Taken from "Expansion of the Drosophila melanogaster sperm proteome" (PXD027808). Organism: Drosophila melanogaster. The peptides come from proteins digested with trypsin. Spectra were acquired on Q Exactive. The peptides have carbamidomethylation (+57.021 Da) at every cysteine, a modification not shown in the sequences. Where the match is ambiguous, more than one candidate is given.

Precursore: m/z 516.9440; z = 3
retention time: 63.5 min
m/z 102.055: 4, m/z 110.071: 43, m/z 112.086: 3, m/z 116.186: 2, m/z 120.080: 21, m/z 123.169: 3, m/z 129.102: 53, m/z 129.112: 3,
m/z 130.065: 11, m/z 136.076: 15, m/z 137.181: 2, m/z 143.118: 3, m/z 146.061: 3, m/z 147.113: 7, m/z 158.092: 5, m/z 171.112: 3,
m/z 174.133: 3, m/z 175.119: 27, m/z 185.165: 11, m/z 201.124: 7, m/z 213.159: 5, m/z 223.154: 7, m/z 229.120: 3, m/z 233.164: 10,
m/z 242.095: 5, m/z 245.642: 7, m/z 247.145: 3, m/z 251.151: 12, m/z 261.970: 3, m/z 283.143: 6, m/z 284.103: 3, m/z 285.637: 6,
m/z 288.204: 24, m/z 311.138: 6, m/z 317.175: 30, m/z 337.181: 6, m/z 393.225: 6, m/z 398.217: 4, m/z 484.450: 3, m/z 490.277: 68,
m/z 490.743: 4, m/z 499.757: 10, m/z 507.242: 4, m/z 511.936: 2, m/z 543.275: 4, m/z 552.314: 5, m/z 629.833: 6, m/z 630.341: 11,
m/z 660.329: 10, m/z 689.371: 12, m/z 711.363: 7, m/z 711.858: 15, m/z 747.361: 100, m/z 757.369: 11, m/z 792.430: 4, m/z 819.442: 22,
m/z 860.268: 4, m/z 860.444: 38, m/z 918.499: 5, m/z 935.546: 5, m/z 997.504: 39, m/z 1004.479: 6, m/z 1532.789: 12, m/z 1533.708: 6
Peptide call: KYFIHISNEELR
Match confidence: 99%
Modified residues: none; Elemental formula: C71H109N19O20; Precursor error: +0.4 ppm; Intensity explained: 51%; Bonds covered: 6 of 11; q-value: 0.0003; Protein match: AT05261p (CG31652, Q58CJ1); Residues: 1830-1841; Observed mass: 1547.810 Da
Peak identities:
m/z 102.055: 4 (imm(E)), m/z 110.071: 43 (imm(H)), m/z 112.086: 3 (imm(R-NH3)), m/z 116.186: 2 (?), m/z 120.080: 21 (imm(F)), m/z 123.169: 3 (?), m/z 129.102: 53 (?), m/z 129.112: 3 (imm(R)),
m/z 130.065: 11 (?), m/z 136.076: 15 (imm(Y)), m/z 137.181: 2 (?), m/z 143.118: 3 (?), m/z 146.061: 3 (?), m/z 147.113: 7 (?), m/z 158.092: 5 (y1-NH3), m/z 171.112: 3 (?),
m/z 174.133: 3 (?), m/z 175.119: 27 (y1), m/z 185.165: 11 (?), m/z 201.124: 7 (int IS), m/z 213.159: 5 (?), m/z 223.154: 7 (int IH-CO), m/z 229.120: 3 (?), m/z 233.164: 10 (?),
m/z 242.095: 5 (?), m/z 245.642: 7 (?), m/z 247.145: 3 (?), m/z 251.151: 12 (int IH), m/z 261.970: 3 (?), m/z 283.143: 6 (int YF-CO), m/z 284.103: 3 (?), m/z 285.637: 6 (?),
m/z 288.204: 24 (y2), m/z 311.138: 6 (int YF), m/z 317.175: 30 (?), m/z 337.181: 6 (?), m/z 393.225: 6 (b6-NH3^2+), m/z 398.217: 4 (int FIH), m/z 484.450: 3 (?), m/z 490.277: 68 (?),
m/z 490.743: 4 (y8-NH3^2+), m/z 499.757: 10 (?), m/z 507.242: 4 (?), m/z 511.936: 2 (?), m/z 543.275: 4 (?), m/z 552.314: 5 (b4), m/z 629.833: 6 (?), m/z 630.341: 11 (?),
m/z 660.329: 10 (y5), m/z 689.371: 12 (b5), m/z 711.363: 7 (?), m/z 711.858: 15 (?), m/z 747.361: 100 (y6), m/z 757.369: 11 (?), m/z 792.430: 4 (?), m/z 819.442: 22 (?),
m/z 860.268: 4 (?), m/z 860.444: 38 (y7), m/z 918.499: 5 (?), m/z 935.546: 5 (?), m/z 997.504: 39 (y8), m/z 1004.479: 6 (?), m/z 1532.789: 12 (?), m/z 1533.708: 6 (?)